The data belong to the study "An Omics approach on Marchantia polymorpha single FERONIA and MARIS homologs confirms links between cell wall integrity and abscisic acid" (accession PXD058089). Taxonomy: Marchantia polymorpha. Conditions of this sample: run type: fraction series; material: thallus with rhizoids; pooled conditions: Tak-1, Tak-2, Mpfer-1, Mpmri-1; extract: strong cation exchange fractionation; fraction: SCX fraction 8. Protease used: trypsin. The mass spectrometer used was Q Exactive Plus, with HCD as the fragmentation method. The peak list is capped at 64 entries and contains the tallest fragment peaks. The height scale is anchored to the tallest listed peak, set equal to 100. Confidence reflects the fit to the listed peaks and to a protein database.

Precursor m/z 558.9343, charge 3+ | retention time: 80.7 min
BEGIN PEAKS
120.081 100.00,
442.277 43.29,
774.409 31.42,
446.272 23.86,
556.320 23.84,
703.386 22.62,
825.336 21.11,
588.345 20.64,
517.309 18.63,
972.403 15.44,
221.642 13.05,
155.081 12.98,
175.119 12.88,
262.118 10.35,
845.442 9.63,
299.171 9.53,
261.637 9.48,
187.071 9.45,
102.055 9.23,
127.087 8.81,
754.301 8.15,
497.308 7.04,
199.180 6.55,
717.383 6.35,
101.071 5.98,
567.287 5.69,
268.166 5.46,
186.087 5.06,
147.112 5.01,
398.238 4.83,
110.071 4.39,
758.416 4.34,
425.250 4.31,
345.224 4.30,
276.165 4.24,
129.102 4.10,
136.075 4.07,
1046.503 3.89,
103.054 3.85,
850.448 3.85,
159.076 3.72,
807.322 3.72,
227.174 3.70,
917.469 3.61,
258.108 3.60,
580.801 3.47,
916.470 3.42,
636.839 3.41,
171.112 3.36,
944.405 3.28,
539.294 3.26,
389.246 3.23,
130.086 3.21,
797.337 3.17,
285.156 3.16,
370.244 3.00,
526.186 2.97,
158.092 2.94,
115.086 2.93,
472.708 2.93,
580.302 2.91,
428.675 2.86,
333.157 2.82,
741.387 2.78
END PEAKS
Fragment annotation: Imm-F 120.081, y4 442.277, y5 556.320, y6 703.386, b8 825.336, b9 972.403, y4++ 221.642, internal PG 155.081, y1 175.119, internal FN 262.118, internal DA 187.071, Imm-E 102.055, internal PG-CO 127.087, b7 754.301, internal PGL 268.166, Imm-H 110.071, y4-NH3 425.250, y3 345.224, y7 850.448, internal DA-CO 159.076, b8-H2O 807.322, internal GL 171.112, a9 944.405, y5-NH3 539.294, a8 797.337, b5 526.186, y1-NH3 158.092
Best candidate: GSEHDLDAFFNPGLR 99%
Elemental formula: C74H107N21O24 | Calculated mass: 1673.7798 Da | Precursor error: +0.8 ppm | Cleavages seen: 8 of 14 | Protein match: J domain-containing protein (AXG93_2189s1230, A0A176WQV3) | Species: Marchantia polymorpha | Precursor neutral mass: 1673.781 Da | Stretches of unproven order: G1-D5, L6-D7, G13-L14